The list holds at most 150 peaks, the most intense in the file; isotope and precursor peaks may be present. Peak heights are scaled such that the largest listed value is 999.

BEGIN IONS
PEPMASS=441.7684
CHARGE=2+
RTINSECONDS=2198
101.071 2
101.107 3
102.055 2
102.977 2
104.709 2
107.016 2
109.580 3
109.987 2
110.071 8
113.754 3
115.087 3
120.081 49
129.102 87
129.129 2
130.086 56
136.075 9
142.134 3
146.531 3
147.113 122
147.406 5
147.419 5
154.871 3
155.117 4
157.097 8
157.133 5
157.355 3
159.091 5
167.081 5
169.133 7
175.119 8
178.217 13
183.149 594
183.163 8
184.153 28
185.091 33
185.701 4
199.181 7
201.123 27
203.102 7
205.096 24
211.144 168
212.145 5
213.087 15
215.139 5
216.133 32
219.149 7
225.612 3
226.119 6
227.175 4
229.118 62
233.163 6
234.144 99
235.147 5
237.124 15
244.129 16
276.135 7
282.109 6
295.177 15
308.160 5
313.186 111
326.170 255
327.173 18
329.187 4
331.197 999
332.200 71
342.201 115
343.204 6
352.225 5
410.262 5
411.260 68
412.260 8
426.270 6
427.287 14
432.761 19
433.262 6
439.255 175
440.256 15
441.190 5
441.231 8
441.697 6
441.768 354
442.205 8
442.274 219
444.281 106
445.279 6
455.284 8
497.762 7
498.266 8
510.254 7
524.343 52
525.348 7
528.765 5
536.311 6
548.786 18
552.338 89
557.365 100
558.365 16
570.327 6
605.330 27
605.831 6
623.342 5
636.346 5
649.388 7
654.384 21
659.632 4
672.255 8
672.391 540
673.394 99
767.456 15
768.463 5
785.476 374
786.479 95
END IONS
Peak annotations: 147.113 is y1, 234.144 is y2, 331.197 is y3, 444.281 is y4, 557.365 is y5, 672.391 is y6, 785.476 is y7, 211.144 is b2, 326.170 is b3, 439.255 is b4, 552.338 is b5, 649.388 is b6, 129.102 is y1-H2O, 130.086 is y1-NH3, 216.133 is y2-H2O, 313.186 is y3-H2O, 426.270 is y4-H2O, 654.384 is y6-H2O, 308.160 is b3-H2O, 183.149 is a2, 411.260 is a4, 524.343 is a5, 432.761 is parent-H2O++, 441.768 is parent++, 157.097 is PS-CO internal, 167.081 is PS-H2O internal, 185.091 is PS internal, 199.181 is LL-CO internal, 201.123 is LD-CO internal, 227.175 is LL internal, 229.118 is LD internal, 342.201 is LDL internal, 455.284 is LDLL internal, 101.107 is immonium K, 184.153 is a2 13C, 212.145 is b2 13C, 235.147 is y2 13C, 327.173 is b3 13C, 332.200 is y3 13C, 343.204 is LDL internal 13C, 412.260 is a4 13C, 433.262 is parent-H2O++ 13C, 440.256 is b4 13C, 442.274 is parent++ 13C, 445.279 is y4 13C, 525.348 is a5 13C, 558.365 is y5 13C, 673.394 is y6 13C, 786.479 is y7 13C
Best hit: PLDLLPSK - high
Modified residues: none
Monoisotopic mass: 881.5222 Da
Mass error: +0.0 ppm
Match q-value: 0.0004
Residues whose order the peaks leave open: none

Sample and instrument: Recorded for this sample: run type: standard; material: synthetic tryptic peptide pool. How were the spectra acquired? On Orbitrap Fusion ETD, using HCD. Sample: chemically synthesised peptides.